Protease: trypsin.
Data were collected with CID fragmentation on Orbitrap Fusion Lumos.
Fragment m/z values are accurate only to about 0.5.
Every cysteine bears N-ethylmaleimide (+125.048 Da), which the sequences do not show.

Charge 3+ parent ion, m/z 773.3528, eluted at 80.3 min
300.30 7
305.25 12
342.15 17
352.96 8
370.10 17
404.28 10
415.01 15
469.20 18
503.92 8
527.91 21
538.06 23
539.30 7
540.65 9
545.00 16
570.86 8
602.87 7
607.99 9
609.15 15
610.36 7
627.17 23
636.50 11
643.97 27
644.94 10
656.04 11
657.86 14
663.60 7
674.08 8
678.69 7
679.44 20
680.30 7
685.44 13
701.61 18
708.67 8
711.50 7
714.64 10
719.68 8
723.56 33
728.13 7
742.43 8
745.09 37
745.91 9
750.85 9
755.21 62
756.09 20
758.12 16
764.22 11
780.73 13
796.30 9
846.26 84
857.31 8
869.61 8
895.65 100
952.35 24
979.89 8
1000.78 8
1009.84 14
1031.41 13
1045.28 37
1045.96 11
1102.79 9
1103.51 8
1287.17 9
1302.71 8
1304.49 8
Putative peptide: IDADIVMASDPDADRVGMACK
Reliability: 99%
Modifications: only the fixed ones; Monoisotopic mass: 2317.0389 Da; Error: -1.0 ppm; Share of listed intensity explained: 45%; Bond coverage: 11 of 20; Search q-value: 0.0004; Neutral mass: 2317.037 Da; Stretches of unproven order: P11-A13, D14-K21
Matched peaks:
300.30 7 ?
305.25 12 ?
342.15 17 ?
352.96 8 ?
370.10 17 ?
404.28 10 ?
415.01 15 b4
469.20 18 ?
503.92 8 ?
527.91 21 ?
538.06 23 ?
539.30 7 ?
540.65 9 ?
545.00 16 ?
570.86 8 ?
602.87 7 ?
607.99 9 ?
609.15 15 b6-H2O
610.36 7 ?
627.17 23 b6
636.50 11 ?
643.97 27 y11++
644.94 10 ?
656.04 11 ?
657.86 14 b13++
663.60 7 ?
674.08 8 ?
678.69 7 ?
679.44 20 ?
680.30 7 ?
685.44 13 ?
701.61 18 y12++
708.67 8 ?
711.50 7 ?
714.64 10 ?
719.68 8 ?
723.56 33 ?
728.13 7 ?
742.43 8 ?
745.09 37 y13++
745.91 9 ?
750.85 9 ?
755.21 62 ?
756.09 20 ?
758.12 16 b7
764.22 11 ?
780.73 13 y14++
796.30 9 ?
846.26 84 y15++
857.31 8 ?
869.61 8 ?
895.65 100 y16++
952.35 24 y17++
979.89 8 ?
1000.78 8 y18-H2O++
1009.84 14 y18++
1031.41 13 b10
1045.28 37 y19++
1045.96 11 ?
1102.79 9 y20++
1103.51 8 ?
1287.17 9 ?
1302.71 8 ?
1304.49 8 ?